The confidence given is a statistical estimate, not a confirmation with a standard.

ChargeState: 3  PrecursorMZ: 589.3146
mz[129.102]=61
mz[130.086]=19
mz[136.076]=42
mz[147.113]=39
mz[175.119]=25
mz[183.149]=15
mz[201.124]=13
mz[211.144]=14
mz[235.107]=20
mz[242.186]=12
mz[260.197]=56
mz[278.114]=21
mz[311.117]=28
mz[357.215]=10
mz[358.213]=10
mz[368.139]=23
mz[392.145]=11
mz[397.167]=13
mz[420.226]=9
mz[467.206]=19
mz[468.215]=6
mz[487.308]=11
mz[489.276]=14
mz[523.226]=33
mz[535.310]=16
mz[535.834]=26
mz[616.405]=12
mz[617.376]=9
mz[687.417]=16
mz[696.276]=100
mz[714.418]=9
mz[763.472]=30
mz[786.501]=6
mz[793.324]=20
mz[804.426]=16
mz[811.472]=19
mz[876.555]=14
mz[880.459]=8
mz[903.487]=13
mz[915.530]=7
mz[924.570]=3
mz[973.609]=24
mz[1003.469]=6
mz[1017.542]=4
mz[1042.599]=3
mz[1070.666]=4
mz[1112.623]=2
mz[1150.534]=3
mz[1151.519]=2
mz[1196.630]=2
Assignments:
696.276,b6
129.102,y1-H2O
260.197,y2
147.113,y1
763.472,y6
311.117,b2
535.834,y9++
973.609,y8
368.139,b3
793.324,b7
467.206,b4
130.086,y1-NH3
183.149,internal PL-CO
876.555,y7
211.144,internal PL
397.167,b7++
616.405,y5
242.186,y2-H2O
487.308,y8++
357.215,y3-H2O
358.213,internal PLF
714.418,internal PLFIKD
1003.469,b9
1070.666,y9
1150.534,b10
Putative IDs:
1. (+42.01)-MHGVNDPPLFIKDIK	confident, 99%
Mods: acetylation on the N-terminus; Molecular formula: C81H128N20O22S; Calculated monoisotopic mass: 1764.9233 Da; Explained intensity: 64%; Bond coverage: 10 of 14; Protein match: SOSS complex subunit B2 (Nabp1, Q8BGW5); Protein's organism: Mus musculus; Observed mass: 1764.922 Da

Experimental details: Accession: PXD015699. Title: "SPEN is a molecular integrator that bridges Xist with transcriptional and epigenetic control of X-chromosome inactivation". In terms of species, the sample is from Mus musculus. Conditions of this sample: material: nuclear extract; extract: GFP-trap immunoprecipitate. Proteolysis was carried out with trypsin. MS instrument: Q Exactive HF-X | fragmentation: HCD.